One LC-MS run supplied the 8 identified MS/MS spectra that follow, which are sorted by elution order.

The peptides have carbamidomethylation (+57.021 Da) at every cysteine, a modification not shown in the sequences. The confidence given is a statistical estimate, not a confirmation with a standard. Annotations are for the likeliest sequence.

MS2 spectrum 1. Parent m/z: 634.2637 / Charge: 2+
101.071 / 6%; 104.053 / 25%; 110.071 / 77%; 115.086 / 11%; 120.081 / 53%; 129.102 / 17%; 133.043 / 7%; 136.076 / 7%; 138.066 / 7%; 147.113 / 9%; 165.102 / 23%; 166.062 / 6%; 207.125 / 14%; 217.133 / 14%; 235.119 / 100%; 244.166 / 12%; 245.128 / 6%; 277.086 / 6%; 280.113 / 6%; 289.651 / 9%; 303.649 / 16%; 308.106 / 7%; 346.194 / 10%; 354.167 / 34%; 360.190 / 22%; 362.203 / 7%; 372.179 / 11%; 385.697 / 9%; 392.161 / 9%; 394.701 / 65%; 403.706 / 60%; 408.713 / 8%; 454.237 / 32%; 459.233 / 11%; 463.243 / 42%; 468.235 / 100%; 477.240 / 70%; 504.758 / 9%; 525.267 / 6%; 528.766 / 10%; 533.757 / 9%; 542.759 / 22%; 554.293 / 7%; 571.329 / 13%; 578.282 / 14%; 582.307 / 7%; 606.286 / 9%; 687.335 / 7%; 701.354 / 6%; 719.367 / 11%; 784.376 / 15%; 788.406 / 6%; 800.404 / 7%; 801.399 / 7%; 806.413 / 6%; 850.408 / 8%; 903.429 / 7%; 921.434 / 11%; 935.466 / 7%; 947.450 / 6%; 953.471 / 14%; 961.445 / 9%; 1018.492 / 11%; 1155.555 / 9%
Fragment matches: 147.113 y1 +K, 362.203 y3 +SQ, 525.267 y4 +Y, 308.106 b2 +FC, 129.102 y1-18, 280.113 a2, 101.071 Imm-Q, 120.081 Imm-F, 133.043 Imm-C(cam), 136.076 Imm-Y
Top hit: FCCFQYSQK - 90%

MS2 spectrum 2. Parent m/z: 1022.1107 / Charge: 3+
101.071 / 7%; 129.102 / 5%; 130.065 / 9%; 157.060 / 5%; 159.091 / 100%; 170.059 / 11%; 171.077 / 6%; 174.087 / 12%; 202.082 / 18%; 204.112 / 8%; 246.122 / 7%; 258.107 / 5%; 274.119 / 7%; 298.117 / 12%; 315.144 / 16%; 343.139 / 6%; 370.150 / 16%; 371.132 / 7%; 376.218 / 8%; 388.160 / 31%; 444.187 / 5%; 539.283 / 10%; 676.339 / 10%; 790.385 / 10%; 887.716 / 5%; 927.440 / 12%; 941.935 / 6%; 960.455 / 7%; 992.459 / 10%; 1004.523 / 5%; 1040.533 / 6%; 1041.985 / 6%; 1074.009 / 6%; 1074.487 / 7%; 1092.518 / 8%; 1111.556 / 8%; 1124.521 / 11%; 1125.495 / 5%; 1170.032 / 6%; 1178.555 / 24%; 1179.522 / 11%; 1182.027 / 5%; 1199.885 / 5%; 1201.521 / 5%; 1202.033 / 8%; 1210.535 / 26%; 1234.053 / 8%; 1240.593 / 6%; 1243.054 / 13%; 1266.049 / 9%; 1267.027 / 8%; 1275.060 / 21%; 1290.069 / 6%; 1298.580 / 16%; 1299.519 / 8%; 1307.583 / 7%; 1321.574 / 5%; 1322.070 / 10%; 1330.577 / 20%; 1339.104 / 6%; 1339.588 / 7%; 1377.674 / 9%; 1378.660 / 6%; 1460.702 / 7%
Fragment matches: 376.218 y3 +TQK, 539.283 y4 +Y, 676.339 y5 +H, 790.385 y6 +N, 927.440 y7 +H, 1040.533 y8 +L, 1111.556 y9 +A, 1240.593 y10 +E, 1377.674 y11 +H, 941.935 y15^2, 992.459 y16^2 +T, 1074.009 y17^2 +Y, 1124.521 y18^2 +T, 1182.027 y19^2 +D, 1210.535 y20^2 +G, 1275.060 y21^2 +E, 1339.104 y22^2 +Q, 202.082 b2 +NS, 388.160 b3 +W, 129.102 y1-18, 1460.702 y12-64, 960.455 y16-64^2, 1041.985 y17-64^2, 1092.518 y18-64^2, 1201.521 y20-18^2, 1202.033 y20-17^2, 1243.054 y21-64^2, 1266.049 y21-18^2, 1330.577 y22-17^2, 370.150 b3-18, 371.132 b3-17, 174.087 a2, 246.122 int. SW-28, 258.107 int. QE, 274.119 int. SW, 315.144 int. WQ, 444.187 int. WQE, 101.071 Imm-Q, 159.091 Imm-W
Top hit: NSWQEGDTYTCVVM[Oxidation]HEALHNHYTQK - 99%

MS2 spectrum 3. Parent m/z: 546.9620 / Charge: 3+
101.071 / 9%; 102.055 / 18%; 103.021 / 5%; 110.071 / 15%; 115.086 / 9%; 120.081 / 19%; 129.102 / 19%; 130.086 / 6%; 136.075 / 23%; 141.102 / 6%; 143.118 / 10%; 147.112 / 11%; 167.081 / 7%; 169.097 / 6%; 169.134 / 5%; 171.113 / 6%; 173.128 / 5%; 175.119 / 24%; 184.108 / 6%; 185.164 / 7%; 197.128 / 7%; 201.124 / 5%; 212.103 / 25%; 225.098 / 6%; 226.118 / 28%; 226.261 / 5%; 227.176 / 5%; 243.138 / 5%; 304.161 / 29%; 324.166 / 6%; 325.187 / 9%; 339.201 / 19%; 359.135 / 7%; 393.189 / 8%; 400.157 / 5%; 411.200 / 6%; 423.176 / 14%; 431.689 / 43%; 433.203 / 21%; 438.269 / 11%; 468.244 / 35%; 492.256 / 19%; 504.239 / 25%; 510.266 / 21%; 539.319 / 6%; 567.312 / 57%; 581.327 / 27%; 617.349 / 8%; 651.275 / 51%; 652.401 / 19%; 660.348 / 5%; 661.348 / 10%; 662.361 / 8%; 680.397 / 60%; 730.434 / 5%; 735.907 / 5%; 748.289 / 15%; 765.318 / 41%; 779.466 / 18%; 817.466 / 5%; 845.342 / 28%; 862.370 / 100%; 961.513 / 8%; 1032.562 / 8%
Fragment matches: 147.112 y1 +K, 617.349 y5, 730.434 y6 +L, 817.466 y7 +S, 961.513 y9 +GS, 1032.562 y10 +A, 225.098 b2 +HS, 324.166 b3 +V, 411.200 b4 +S, 510.266 b5 +V, 304.161 b6^2 +P, 129.102 y1-18, 130.086 y1-17, 393.189 b4-18, 492.256 b5-18, 660.348 b7-18, 102.055 Imm-E, 110.071 Imm-H
Top hit: HSVSVPAGSSLEDILK - 99%

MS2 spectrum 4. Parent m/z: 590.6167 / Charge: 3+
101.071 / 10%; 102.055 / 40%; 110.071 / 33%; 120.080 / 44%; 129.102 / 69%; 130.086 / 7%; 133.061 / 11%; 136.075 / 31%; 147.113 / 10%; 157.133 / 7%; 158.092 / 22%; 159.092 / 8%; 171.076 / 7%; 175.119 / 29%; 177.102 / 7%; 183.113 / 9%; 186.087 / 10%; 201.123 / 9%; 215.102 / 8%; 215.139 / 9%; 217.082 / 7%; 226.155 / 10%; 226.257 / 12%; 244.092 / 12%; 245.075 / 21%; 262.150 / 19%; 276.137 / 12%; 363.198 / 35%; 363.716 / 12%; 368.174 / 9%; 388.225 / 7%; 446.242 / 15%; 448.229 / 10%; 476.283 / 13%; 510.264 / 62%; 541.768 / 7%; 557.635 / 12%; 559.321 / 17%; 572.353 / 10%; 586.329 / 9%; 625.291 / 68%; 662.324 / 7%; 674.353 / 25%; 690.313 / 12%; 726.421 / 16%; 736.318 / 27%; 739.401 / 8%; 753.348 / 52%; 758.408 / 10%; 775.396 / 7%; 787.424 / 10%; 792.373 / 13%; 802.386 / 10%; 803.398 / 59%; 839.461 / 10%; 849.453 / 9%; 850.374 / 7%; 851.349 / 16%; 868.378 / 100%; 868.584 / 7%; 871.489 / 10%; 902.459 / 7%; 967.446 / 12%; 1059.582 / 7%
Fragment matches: 175.119 y1 +R, 262.150 y2 +S, 363.198 y3 +T, 510.264 y4 +F, 625.291 y5 +D, 753.348 y6 +Q, 868.378 y7 +D, 967.446 y8 +V, 276.137 b2 +M[Oxidation]K, 446.242 b4 +GL, 559.321 b5 +I, 674.353 b6 +D, 803.398 b7 +E, 902.459 b8 +V, 158.092 y1-17, 736.318 y6-17, 368.174 y6-18^2, 850.374 y7-18, 851.349 y7-17, 739.401 b7-64, 775.396 a7, 215.102 int. VD, 217.082 int. DE-28, 244.092 int. DQ, 245.075 int. DE, 101.071 Imm-Q, 102.055 Imm-E, 120.080 Imm-F
Top hit: M[Oxidation]KGLIDEVDQDFTSR - 99%

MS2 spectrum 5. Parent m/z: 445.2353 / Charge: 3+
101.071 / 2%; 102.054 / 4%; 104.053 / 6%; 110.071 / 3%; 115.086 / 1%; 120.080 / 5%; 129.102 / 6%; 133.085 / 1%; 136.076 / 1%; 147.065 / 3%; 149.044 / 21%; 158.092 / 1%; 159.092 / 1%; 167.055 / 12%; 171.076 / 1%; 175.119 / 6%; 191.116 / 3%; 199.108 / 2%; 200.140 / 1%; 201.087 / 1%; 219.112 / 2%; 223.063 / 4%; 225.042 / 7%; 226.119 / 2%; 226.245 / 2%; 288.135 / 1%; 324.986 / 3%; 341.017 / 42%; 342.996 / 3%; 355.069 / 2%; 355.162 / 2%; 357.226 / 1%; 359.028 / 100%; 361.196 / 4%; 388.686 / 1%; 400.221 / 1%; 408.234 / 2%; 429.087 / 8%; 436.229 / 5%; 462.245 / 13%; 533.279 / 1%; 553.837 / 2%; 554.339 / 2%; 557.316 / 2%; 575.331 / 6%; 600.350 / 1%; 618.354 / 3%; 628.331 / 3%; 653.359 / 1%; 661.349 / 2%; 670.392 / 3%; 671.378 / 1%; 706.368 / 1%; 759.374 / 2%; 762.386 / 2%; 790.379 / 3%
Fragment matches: 175.119 y1 +R, 361.196 y2 +W, 462.245 y3 +T, 575.331 y4 +L, 706.368 y5 +M, 200.140 b2 +AK, 400.221 b4 +EA, 628.331 b6 +LD, 759.374 b7 +M, 158.092 y1-17, 557.316 y4-18, 102.054 Imm-E, 104.053 Imm-M, 159.092 Imm-W
Top hit: AKEALDMLTWR - 99%

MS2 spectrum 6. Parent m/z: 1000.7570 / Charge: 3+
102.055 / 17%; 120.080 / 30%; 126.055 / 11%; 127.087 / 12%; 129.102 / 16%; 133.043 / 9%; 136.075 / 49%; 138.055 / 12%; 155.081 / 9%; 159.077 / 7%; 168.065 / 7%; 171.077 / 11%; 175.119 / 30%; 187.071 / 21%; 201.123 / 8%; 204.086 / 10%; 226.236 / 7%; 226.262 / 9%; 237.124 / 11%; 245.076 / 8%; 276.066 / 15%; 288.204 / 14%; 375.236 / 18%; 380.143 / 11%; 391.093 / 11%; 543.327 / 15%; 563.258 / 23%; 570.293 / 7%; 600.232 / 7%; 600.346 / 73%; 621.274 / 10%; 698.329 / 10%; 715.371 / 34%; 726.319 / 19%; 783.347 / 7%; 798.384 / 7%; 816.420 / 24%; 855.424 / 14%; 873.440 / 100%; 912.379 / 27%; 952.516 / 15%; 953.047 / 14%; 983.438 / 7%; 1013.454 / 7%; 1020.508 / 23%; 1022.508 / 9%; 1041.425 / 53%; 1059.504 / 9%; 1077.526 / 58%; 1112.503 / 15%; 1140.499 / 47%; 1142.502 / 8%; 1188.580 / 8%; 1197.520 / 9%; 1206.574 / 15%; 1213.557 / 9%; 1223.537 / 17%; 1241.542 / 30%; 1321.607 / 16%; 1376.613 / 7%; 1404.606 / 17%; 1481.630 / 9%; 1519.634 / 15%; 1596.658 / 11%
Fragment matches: 175.119 y1 +R, 288.204 y2 +I, 375.236 y3 +S, 543.327 y5 +PA, 600.346 y6 +G, 715.371 y7 +D, 816.420 y8 +T, 873.440 y9 +G, 1020.508 y10 +F, 1077.526 y11 +G, 1206.574 y12 +E, 1321.607 y13 +D, 1481.630 y14 +C, 1596.658 y15 +D, 563.258 b4, 726.319 b5 +Y, 783.347 b6 +G, 912.379 b7 +E, 1041.425 b8 +E, 1140.499 b9 +V, 1241.542 b10 +T, 621.274 b10^2, 1404.606 b11 +Y, 1519.634 b12 +D, 855.424 y9-18, 1223.537 b10-18, 698.329 a5, 1112.503 a9, 1376.613 a11, 127.087 int. GP-28, 155.081 int. GP, 159.077 int. GT, 187.071 int. GE, 201.123 int. VT, 245.076 int. DE, 276.066 int. DC, 380.143 int. TYD, 391.093 int. DCD, 102.055 Imm-E, 120.080 Imm-F, 133.043 Imm-C(cam), 136.075 Imm-Y
Top hit: DRYQYGEEVTYDCDEGFGTDGPASIR - 99%

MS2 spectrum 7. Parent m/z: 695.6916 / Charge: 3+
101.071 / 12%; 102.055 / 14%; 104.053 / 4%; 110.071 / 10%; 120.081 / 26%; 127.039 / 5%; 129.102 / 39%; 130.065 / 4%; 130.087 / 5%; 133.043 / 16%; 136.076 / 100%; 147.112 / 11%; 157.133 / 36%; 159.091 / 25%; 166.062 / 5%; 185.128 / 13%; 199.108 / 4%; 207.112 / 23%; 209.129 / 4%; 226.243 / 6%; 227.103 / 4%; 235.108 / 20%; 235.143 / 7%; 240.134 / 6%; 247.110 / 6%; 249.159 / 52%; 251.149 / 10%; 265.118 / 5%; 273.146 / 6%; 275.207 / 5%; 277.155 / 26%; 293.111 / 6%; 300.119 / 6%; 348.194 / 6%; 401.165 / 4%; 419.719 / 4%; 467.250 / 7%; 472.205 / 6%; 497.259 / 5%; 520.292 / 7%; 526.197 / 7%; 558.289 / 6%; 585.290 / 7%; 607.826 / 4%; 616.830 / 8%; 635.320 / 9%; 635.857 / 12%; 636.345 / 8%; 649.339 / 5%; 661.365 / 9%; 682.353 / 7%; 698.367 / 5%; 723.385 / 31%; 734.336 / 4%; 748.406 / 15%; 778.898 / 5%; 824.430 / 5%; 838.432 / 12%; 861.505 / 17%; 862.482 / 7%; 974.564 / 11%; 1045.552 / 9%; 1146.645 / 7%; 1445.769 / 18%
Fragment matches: 147.112 y1 +K, 275.207 y2 +K, 520.292 y4 +NM, 635.320 y5 +D, 748.406 y6 +L, 974.564 y8 +LL, 1146.645 y10 +TA, 1445.769 y13 +PSD, 723.385 y13^2, 277.155 b2 +LY, 348.194 b3 +A, 129.102 y1-18, 130.087 y1-17, 778.898 y14-18^2, 249.159 a2, 300.119 int. PSD, 401.165 int. PSDT, 472.205 int. PSDTA, 585.290 int. PSDTAL, 102.055 Imm-E, 104.053 Imm-M, 136.076 Imm-Y
Top hit: LYAYEPSDTALLLDNMKK - 99%

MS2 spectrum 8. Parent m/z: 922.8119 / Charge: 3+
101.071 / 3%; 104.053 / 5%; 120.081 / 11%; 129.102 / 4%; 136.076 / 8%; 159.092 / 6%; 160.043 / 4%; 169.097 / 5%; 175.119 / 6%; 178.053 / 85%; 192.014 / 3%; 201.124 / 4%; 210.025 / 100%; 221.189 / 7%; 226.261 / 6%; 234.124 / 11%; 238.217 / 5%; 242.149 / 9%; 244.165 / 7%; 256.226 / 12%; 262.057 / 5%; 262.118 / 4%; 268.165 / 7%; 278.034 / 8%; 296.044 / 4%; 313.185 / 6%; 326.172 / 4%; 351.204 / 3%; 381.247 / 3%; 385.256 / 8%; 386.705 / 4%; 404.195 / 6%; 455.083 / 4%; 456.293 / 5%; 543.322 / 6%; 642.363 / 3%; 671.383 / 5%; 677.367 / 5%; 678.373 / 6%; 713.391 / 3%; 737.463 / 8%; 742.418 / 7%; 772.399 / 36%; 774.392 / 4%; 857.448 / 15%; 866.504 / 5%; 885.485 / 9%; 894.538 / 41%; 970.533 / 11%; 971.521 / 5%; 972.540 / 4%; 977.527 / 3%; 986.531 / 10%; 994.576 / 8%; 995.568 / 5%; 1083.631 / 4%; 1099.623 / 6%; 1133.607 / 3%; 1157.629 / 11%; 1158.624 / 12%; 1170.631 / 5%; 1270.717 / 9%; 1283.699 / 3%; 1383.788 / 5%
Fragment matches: 244.165 y2 +PK, 404.195 y3 +C, 772.399 y7, 386.705 y7^2, 885.485 y8 +L, 986.531 y9 +T, 1099.623 y10 +L, 262.118 b2 +NF, 642.363 b6, 713.391 b7 +A, 857.448 b9 +GS, 970.533 b10 +L, 1133.607 b11 +Y, 129.102 y1-18, 234.124 a2, 242.149 int. LAG, 268.165 int. PAV, 381.247 int. PAVL, 101.071 Imm-Q, 104.053 Imm-M, 120.081 Imm-F, 136.076 Imm-Y
Top hit: NFPAVLAGSLYTMSSQLTLPASLCPK - 90%

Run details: Protein digestion was performed with trypsin. Recorded on Orbitrap Exploris 480.